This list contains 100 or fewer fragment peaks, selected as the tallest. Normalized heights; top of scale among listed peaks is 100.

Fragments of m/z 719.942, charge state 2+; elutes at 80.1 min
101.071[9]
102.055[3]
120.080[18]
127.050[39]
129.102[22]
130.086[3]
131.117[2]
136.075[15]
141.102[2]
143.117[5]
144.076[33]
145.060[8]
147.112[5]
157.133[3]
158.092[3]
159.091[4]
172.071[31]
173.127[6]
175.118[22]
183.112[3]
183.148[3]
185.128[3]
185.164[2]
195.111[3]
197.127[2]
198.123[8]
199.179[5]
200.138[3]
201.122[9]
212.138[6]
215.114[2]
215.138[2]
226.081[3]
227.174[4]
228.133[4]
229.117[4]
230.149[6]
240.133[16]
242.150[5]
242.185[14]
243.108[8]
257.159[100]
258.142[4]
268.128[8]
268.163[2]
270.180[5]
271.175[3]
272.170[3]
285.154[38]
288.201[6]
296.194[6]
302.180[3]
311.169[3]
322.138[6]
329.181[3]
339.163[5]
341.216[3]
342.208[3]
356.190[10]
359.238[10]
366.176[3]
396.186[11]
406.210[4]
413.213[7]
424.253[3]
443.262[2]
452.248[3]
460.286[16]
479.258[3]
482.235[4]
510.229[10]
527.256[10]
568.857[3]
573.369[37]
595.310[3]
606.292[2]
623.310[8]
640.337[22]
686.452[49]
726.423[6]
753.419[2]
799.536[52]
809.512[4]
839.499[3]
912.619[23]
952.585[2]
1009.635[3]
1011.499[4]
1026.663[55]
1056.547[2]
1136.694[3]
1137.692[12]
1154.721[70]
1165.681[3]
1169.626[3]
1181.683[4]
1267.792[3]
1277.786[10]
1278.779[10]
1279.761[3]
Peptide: [Carbamidomethyl]-NLQNLLILTAIR
Certainty: 0.75
Runners-up: anything else [0.25]
Neutral mass: 1437.869 Da
Ions assigned: y1 (175.118) | y2 (288.201) | y3 (359.238) | y4 (460.286) | y5 (573.369) | y6 (686.452) | y7 (799.536) | y8 (912.619) | y9 (1026.663) | y10 (1154.721) | y11 (1267.792) | b1 (172.071) | b2 (285.154) | b3 (413.213) | b4 (527.256) | b5 (640.337) | b6 (753.419) | y1-NH3 (158.092) | y2-NH3 (271.175) | y3-NH3 (342.208) | y4-NH3 (443.262) | y9-NH3 (1009.635) | y10-NH3 (1137.692) | y10-H2O²⁺ (568.857) | b2-NH3 (268.128) | b3-NH3 (396.186) | b4-NH3 (510.229) | b5-NH3 (623.310) | a1 (144.076) | a2 (257.159) | int. AI-CO (157.133) | int. AI (185.128) | int. LT-H2O (197.127) | int. LL-CO (199.179) | int. NL-CO (200.138) | int. QN-CO (215.114) | int. LT (215.138) | int. LL (227.174) | int. NL (228.133) | int. LQ (242.150) | int. QN (243.108) | int. NLL (341.216) | int. LQN (356.190) | Q immonium (101.071)

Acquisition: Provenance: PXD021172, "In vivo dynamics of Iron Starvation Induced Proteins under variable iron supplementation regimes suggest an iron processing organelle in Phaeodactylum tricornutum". Sample organism: Phaeodactylum tricornutum. Conditions of this sample: material: cells. Proteolytic enzyme: trypsin. Instrument of acquisition: Q Exactive Plus.